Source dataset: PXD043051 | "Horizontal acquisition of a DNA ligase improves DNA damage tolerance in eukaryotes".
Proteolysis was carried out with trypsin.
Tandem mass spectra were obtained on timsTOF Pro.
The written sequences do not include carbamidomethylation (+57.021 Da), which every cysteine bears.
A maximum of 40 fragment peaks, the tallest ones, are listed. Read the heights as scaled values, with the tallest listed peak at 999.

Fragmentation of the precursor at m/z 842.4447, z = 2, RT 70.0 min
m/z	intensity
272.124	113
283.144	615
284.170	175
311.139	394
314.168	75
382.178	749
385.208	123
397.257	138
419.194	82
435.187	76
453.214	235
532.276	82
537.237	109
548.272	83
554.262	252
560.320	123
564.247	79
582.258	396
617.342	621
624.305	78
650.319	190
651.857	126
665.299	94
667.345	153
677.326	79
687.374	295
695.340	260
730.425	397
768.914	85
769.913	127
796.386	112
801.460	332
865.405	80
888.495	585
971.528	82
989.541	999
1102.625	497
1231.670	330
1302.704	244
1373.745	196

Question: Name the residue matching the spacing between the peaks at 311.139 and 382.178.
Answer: Taking the difference yields 71.039, in agreement with alanine (A), residue mass 71.037.

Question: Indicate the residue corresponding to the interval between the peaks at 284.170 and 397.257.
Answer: Spacing 113.087 -> leucine or isoleucine (L/I), residue mass 113.084.

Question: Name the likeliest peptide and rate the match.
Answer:
  FYAAEITSAIGYLHK: confident

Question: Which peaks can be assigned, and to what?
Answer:
272.124,int(AAE)
283.144,a2
284.170,y2
311.139,b2
382.178,b3
385.208,int(AAEI)
397.257,y3
435.187,int(YAAE)
453.214,b4
554.262,a5
560.320,y4
564.247,b5-H2O
582.258,b5
617.342,y5
651.857,y12²⁺
667.345,a6
677.326,b6-H2O
687.374,y13²⁺
695.340,b6
730.425,y6
768.914,y14²⁺
796.386,b7
801.460,y7
865.405,b8-H2O
888.495,y8
971.528,y9-H2O
989.541,y9
1102.625,y10
1231.670,y11
1302.704,y12
1373.745,y13

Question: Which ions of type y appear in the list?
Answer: y2, y3, y4, y5, y6, y7, y8, y9, y10, y11, y12, y13 and y14.

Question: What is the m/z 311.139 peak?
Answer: Peak m/z 311.139 -> b2: the first 2 residues (FY), charge 1+.